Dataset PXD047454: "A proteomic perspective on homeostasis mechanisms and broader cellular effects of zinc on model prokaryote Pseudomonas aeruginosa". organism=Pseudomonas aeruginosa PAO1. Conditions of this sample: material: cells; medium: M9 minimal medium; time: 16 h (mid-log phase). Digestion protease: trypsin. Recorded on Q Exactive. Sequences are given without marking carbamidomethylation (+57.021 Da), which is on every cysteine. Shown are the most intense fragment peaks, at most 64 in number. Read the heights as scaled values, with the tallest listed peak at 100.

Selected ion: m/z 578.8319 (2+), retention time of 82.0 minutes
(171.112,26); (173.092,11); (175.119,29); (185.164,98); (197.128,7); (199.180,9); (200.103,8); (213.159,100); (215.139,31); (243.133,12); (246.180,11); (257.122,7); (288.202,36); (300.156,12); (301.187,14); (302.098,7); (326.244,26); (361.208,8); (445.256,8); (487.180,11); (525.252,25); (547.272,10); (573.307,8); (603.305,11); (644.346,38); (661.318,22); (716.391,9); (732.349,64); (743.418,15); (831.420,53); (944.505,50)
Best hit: VLLVANGEDVK
Chance of being right: 99%
Chemical formula: C51H89N13O17 | Calculated monoisotopic mass: 1155.6499 Da | Mass error: -0.6 ppm | Bonds covered: 7 of 10 | From protein: Large ribosomal subunit protein bL21 (rplU, Q9HVL6) | Taxon: Pseudomonas aeruginosa | Order taken from the database: V1-L2, G7-E8, V10-K11
Fragment assignments: y2 at 246.180, y3 at 361.208, y5 at 547.272, y6 at 661.318, y7 at 732.349, y8 at 831.420, y9 at 944.505, b2 at 213.159, b3 at 326.244, a2 at 185.164, internal VA at 171.112, internal GED at 302.098